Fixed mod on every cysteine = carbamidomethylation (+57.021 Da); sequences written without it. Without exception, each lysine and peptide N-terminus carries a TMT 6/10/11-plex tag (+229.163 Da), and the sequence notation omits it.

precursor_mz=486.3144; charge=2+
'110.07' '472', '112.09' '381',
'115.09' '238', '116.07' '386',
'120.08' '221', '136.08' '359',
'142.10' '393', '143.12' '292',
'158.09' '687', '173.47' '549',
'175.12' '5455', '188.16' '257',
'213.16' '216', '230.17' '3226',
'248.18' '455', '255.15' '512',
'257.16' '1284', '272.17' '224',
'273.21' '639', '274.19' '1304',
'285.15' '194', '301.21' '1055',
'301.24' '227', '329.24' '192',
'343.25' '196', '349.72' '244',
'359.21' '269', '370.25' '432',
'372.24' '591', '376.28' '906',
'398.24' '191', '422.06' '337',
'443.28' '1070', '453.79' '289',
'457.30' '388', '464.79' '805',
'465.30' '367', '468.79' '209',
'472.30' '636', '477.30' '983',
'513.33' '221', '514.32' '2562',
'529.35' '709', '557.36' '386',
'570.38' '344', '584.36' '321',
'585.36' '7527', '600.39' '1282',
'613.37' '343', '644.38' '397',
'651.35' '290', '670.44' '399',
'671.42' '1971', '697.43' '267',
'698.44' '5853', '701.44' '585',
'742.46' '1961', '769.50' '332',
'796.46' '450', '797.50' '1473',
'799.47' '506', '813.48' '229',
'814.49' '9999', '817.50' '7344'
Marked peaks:
b5 585.36
b6 698.44
y1 175.12
cleaved tag 230.17
b4 514.32
y7 671.42
b7 797.50
y2 274.19
y2-NH3 257.16
b3 443.28
b1 301.21
y5 529.35
y1-NH3 158.09
a1 273.21
b2 372.24
y3-NH3 370.25
a5 557.36
immonium R-NH3 112.09
LV internal 213.16
Candidate: AAAAALVR, probability 0.99
Molecular formula: C40[13C]4H79N12[15N]O11 | Precursor error: +1.6 ppm | Bond coverage: 7 of 7 | Neutral mass: 970.614 Da

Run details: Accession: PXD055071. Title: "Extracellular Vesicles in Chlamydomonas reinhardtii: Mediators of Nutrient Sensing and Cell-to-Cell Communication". organism=Chlamydomonas reinhardtii. The sample: material: extracellular vesicles from culture medium. Proteolysis: trypsin. Mass spectrometer Orbitrap Fusion, fragmentation HCD.